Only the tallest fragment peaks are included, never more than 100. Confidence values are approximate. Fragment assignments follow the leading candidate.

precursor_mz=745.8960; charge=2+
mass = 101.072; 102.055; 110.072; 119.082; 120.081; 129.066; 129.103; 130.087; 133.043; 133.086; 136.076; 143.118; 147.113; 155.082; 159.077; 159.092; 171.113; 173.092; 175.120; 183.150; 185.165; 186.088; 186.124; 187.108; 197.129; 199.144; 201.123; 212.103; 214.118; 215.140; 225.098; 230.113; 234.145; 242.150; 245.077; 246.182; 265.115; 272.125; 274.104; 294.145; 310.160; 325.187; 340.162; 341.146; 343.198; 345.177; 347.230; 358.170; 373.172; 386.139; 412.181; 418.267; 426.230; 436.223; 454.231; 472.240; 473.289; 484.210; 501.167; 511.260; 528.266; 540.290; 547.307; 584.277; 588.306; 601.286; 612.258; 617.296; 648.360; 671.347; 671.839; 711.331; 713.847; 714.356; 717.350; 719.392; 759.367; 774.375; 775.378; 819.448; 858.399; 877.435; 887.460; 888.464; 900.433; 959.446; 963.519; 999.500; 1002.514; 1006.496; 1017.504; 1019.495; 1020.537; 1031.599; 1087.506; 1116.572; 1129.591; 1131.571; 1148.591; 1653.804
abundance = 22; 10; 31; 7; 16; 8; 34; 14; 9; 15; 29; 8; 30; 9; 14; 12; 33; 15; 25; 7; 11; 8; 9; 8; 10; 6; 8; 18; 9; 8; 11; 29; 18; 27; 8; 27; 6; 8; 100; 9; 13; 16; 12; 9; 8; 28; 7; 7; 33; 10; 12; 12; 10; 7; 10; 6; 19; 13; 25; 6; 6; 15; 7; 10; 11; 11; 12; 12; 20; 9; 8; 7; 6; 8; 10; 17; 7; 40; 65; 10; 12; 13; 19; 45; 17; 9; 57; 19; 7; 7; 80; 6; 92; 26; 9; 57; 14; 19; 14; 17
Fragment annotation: y1 = 147.113 | y2 = 234.145 | y3 = 347.230 | y4 = 418.267 | y5 = 547.307 | y6 = 648.360 | y7 = 719.392 | y9 = 963.519 | y10 = 1020.537 | y11 = 1148.591 | b2 = 171.113 | b3 = 242.150 | b4 = 343.198 | y1-H2O = 129.103 | y1-NH3 = 130.087 | y11-NH3 = 1131.571 | b4-H2O = 325.187 | b5-NH3 = 454.231 | a2 = 143.118 | int. GAT-H2O = 212.103 | int. GAT = 230.113 | int. GATQ = 358.170 | int. ATEA = 373.172 | int. PFATEA = 617.296 | immonium Q = 101.072 | immonium E = 102.055 | immonium F = 120.081
Assignment: IGATQGPFATEALSK
Reliability: secure
PTMs: none
Elemental formula: C66H107N17O22
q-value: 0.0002
From protein: Serine/threonine-protein phosphatase (TB927.1.4050, Q4GYH2)
Location: 150-164
Taxon: Trypanosoma brucei
Measured neutral mass: 1489.777 Da

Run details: The specimen is from Trypanosoma brucei. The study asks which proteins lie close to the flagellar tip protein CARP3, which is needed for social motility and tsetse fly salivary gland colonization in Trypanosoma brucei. Conditions of this sample: material: cells; time: bloodstream form. Digest: trypsin. The experiment used Q Exactive as its mass spectrometer. Charge deconvolution was applied to those fragments whose charge was readable.